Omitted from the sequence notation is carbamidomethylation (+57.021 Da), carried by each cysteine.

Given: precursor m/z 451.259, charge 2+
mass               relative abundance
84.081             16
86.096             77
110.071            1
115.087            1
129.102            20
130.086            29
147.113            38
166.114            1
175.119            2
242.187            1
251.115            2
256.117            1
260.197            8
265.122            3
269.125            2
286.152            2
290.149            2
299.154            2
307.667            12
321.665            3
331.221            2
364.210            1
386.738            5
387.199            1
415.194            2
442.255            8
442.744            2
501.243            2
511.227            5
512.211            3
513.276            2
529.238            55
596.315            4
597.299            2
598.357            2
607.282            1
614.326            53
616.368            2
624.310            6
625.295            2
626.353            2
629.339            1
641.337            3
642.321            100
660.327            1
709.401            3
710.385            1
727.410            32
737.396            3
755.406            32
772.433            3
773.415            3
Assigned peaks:
147.113 → y(1) +K
260.197 → y(2) +I
616.368 → y(5) +ENL
386.738 → y(6)^2 +R
286.152 → b(2) +ER
415.194 → b(3) +E
529.238 → b(4) +N
265.122 → b(4)^2
642.321 → b(5) +L
321.665 → b(5)^2
755.406 → b(6) +I
129.102 → y(1)-H2O
130.086 → y(1)-NH3
242.187 → y(2)-H2O
598.357 → y(5)-H2O
269.125 → b(2)-NH3
511.227 → b(4)-H2O
512.211 → b(4)-NH3
256.117 → b(4)-H2O^2
624.310 → b(5)-H2O
625.295 → b(5)-NH3
737.396 → b(6)-H2O
387.199 → a(3)
501.243 → a(4)
614.326 → a(5)
727.410 → a(6)
442.255 → p-H2O^2
442.744 → p-NH3^2
513.276 → internal-RENL
84.081 → imm K-NH3
86.096 → imm L/I
Suggested sequence: ERENLIK
Probability correct: 0.99
Other possibilities: none close
PTMs: none
Chemical formula: C38H68N12O13
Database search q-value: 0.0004
Measured neutral mass: 900.503 Da

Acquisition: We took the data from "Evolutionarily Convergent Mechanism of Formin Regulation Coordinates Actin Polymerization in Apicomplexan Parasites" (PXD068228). The sample material stems from Toxoplasma gondii ME49. Proteins were digested with trypsin. The spectra were recorded on Orbitrap Eclipse.